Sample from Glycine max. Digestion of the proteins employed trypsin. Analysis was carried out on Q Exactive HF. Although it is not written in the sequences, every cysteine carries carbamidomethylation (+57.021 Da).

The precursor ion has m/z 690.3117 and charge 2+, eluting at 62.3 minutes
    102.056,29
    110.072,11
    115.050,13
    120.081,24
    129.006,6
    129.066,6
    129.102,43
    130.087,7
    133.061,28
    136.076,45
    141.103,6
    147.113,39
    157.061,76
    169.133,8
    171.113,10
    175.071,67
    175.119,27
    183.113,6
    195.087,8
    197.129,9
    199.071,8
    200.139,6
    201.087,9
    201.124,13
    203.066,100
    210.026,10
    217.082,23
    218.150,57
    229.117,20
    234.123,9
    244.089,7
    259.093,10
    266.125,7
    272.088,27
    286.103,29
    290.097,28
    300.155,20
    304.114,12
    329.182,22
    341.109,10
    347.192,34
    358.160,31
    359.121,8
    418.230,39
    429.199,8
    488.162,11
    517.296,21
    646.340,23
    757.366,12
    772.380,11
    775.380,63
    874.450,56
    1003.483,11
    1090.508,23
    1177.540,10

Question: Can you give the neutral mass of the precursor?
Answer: 1378.609 Da [(m/z − 1.00728) × 2].

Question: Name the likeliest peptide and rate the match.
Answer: {"SDSSEVEEVAEAK": "99%"}

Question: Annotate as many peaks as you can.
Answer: 203.066 b2 | 175.071 a2 | 775.380 y7 | 218.150 y2 | 874.450 y8 | 129.102 y1-18 | 147.113 y1 | 418.230 y4 | 347.192 y3 | 358.160 EVE internal | 102.056 imm E | 286.103 SSE-18 internal | 290.097 b3 | 272.088 b3-18 | 646.340 y6 | 217.082 SE internal | 329.182 y3-18 | 517.296 y5 | 229.117 EV internal | 300.155 EVA internal | 201.124 y2-17 | 304.114 SSE internal | 757.366 y7-18 | 1003.483 y9 | 488.162 b5-18 | 259.093 EE internal | 171.113 VA internal | 201.087 AE internal | 359.121 b4-18 | 429.199 EEVA internal | 199.071 SE-18 internal | 130.087 y1-17 | 200.139 y2-18

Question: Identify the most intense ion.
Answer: Assignment for m/z 203.066: b2, i.e. the first 2 residues (SD), charge 1+.

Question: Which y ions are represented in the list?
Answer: y1, y2, y3, y4, y5, y6, y7, y8 and y9.